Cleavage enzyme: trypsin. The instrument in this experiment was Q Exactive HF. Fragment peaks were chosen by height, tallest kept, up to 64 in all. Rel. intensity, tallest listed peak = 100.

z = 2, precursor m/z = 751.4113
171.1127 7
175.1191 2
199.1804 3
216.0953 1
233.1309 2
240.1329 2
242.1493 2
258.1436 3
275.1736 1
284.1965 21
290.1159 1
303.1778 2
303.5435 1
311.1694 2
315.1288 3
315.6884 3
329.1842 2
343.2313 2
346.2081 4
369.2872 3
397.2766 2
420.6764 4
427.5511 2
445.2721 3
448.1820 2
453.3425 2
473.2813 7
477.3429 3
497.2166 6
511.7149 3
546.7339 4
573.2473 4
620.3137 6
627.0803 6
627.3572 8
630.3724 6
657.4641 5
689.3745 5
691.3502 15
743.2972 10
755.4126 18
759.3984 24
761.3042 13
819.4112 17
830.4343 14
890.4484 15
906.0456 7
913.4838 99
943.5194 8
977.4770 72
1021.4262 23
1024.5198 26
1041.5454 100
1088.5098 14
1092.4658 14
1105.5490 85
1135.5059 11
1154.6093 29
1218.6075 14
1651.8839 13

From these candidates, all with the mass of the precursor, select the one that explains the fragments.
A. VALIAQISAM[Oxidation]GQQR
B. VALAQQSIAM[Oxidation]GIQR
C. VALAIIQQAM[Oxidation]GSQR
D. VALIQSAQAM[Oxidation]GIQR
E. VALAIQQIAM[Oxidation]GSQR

Selected: D, VALIQSAQAM[Oxidation]GIQR. Matched ions (b and y): 7 for A, 8 for B, 5 for C, 13 for D and 5 for E.

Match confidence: 99%
Matched peaks: b2 (171.1127) | y1 (175.1191) | b3 (284.1965) | y2 (303.1778) | a4 (369.2872) | b4 (397.2766) | y4 (473.2813) | y5 (620.3137) | y6-CH4SO (627.3572) | y6 (691.3502) | y7-CH4SO (755.4126) | y7 (819.4112) | y8 (890.4484) | y9-CH4SO (913.4838) | y9 (977.4770) | y10-CH4SO (1041.5454) | y10-NH3 (1088.5098) | y10 (1105.5490) | y11 (1218.6075)
Looks chimeric with: ADRDESSPYAAM[Oxidation]LAAQDVAQK (3+, m/z 751.69): y3 (346.2081) | y4 (445.2721) | y7 (759.3984) | b7 (761.3042) | y8 (830.4343) | y9 (943.5194)